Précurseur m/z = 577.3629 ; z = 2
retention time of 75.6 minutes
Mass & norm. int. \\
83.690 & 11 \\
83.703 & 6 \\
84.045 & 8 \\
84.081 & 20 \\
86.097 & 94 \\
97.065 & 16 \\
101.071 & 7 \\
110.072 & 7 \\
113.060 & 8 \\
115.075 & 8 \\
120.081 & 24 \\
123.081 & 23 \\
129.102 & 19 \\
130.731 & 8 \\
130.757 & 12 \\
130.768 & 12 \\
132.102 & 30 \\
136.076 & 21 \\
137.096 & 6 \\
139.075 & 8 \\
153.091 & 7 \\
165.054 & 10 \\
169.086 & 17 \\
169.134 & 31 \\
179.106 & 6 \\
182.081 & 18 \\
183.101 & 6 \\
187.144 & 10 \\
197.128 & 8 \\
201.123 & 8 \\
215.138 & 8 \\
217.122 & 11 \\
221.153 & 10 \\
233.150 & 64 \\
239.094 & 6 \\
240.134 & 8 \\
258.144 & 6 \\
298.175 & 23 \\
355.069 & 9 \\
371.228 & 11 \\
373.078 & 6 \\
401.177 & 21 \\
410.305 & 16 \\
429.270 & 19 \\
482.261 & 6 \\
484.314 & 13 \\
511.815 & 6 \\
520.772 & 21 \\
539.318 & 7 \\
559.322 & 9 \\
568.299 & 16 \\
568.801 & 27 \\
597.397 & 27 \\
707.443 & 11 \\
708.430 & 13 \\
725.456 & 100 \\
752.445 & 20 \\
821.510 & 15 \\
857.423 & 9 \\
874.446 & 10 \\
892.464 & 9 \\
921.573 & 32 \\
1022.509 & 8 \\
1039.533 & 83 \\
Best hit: KELLLQPVTI
Estimated confidence: 0.99
Modifications: none | Elemental formula: C54H96N12O15 | Calculated monoisotopic mass: 1152.7118 Da | Error: -0.5 ppm | Backbone bonds with an ion: 7 of 9 | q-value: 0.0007 | From protein: Actin-related protein 2/3 complex subunit 4 (ARPC4, P59998) | Protein positions: 44-53 | Species: Homo sapiens | Observed mass: 1152.711 Da | Residues whose order the peaks leave open: K1-E2, P7-V8
Fragment matches:
725.456 b6
86.097 immonium L/I
233.150 y2
921.573 b8
132.102 y1
597.397 b5
298.175 int. PVT
84.081 immonium K-NH3
429.270 y4
484.314 b4
708.430 b6-NH3
707.443 b6-H2O
371.228 b3
215.138 y2-H2O
84.045 immonium E-H2O
240.134 b2-H2O
101.071 immonium Q
539.318 y5-H2O
511.815 b9^2+
258.144 b2

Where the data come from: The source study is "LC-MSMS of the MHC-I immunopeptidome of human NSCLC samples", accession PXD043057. The sample was obtained from Homo sapiens. Recorded for this sample: material: lung tumor tissue; clinical group: non-small cell lung carcinoma; extract: MHC class I immunoprecipitation (W6/32), eluted peptides. Note that the peptides were measured with no protease digestion. The instrument used was orbitrap.